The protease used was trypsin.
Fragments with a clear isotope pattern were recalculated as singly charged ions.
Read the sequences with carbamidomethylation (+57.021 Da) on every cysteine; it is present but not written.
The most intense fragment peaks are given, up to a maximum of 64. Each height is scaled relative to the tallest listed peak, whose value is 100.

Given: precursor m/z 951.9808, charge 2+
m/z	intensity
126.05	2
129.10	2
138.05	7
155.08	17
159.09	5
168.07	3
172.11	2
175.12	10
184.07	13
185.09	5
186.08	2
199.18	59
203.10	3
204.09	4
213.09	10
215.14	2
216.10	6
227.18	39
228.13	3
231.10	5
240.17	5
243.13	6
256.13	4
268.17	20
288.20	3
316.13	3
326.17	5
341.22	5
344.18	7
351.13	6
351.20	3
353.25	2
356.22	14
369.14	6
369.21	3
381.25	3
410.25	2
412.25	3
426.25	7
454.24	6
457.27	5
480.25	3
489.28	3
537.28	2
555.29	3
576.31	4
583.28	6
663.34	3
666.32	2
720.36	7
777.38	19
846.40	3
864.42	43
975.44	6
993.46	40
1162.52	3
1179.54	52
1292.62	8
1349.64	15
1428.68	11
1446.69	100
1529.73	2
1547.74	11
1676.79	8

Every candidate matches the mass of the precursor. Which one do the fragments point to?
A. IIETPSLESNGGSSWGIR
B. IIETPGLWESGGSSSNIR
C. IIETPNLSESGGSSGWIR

B, i.e. IIETPGLWESGGSSSNIR.

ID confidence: secure, 99%
Ions assigned:
  1446.69 y14
  199.18 a2
  1179.54 y11
  864.42 y9
  993.46 y10
  227.18 b2
  268.17 internal PGL
  777.38 y8
  155.08 internal PG
  1349.64 y13
  356.22 b3
  1547.74 y15
  1428.68 y14-H2O
  175.12 y1
  213.09 internal ET-H2O
  1676.79 y16
  1292.62 y12
  344.18 internal IET
  720.36 y7
  243.13 internal IE
  454.24 internal PGLW
  583.28 internal PGLWE
  975.44 y10-H2O
  231.10 internal ET
  159.09 immonium W
  457.27 b4
  326.17 internal IET-H2O
  256.13 internal TPG
  576.31 y5
  663.34 y6
  1162.52 y11-NH3
  489.28 y4
  369.21 internal TPGL
  846.40 y9-H2O
  228.13 internal NI
  203.10 internal ET-CO
  288.20 y2
  316.13 internal WE
  1529.73 y15-H2O
  215.14 internal IE-CO
  666.32 y13-H2O++